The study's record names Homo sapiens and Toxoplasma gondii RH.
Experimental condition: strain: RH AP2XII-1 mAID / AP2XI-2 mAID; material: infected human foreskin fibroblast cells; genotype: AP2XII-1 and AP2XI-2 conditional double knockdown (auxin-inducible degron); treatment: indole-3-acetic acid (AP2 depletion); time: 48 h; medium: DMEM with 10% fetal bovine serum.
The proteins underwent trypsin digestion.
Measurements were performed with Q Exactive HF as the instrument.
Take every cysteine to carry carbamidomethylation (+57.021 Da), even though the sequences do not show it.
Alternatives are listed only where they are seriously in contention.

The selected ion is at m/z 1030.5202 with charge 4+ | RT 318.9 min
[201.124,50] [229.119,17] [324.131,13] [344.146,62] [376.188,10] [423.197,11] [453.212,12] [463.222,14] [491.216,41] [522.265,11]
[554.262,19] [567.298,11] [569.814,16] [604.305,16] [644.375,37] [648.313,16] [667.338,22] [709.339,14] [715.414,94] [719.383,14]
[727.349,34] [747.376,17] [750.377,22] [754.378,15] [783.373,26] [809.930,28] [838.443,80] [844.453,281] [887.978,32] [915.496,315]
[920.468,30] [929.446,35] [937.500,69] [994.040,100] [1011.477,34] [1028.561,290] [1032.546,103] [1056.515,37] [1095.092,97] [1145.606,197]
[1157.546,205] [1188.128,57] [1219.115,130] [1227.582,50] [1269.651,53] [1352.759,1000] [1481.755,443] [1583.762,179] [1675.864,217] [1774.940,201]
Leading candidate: DIDFLTDVHTPLSEVM[+15.9949]TSDLVVGHEPVQLAEANELLR [99%]
Chemical formula: C180H288N46O62S | Monoisotopic mass: 4118.0518 Da | Intensity explained: 89% | Cleavages seen: 21 of 36 | Source protein: Inosine-5'-monophosphate dehydrogenase (Q4VRV8) | Location: 150-186 | Observed mass: 4118.052 Da | Stretches of unproven order: D1-I2, T6-H9, P11-E14, S18-D19, H24-E25, P26-Q28, N33-R37
Peak assignments:
201.124,a(2)
229.119,b(2)
324.131,internal GHE
344.146,b(3)
376.188,internal IDF
423.197,internal VGHE
453.212,internal TDVH
463.222,a(4)
491.216,b(4)
569.814,y(10)-H2O++
604.305,b(5)
644.375,y(5)
715.414,y(6)
783.373,b(14)-H2O++
809.930,y(14)++
838.443,y(15)++
844.453,y(7)
887.978,y(16)++
915.496,y(8)
937.500,y(17)++
994.040,y(18)++
1028.561,y(9)
1056.515,b(9)
1095.092,y(20)++
1145.606,y(21)++
1157.546,b(10)
1219.115,y(22)++
1352.759,y(12)
1481.755,y(27)++
1583.762,b(14)
1675.864,y(15)
1774.940,y(16)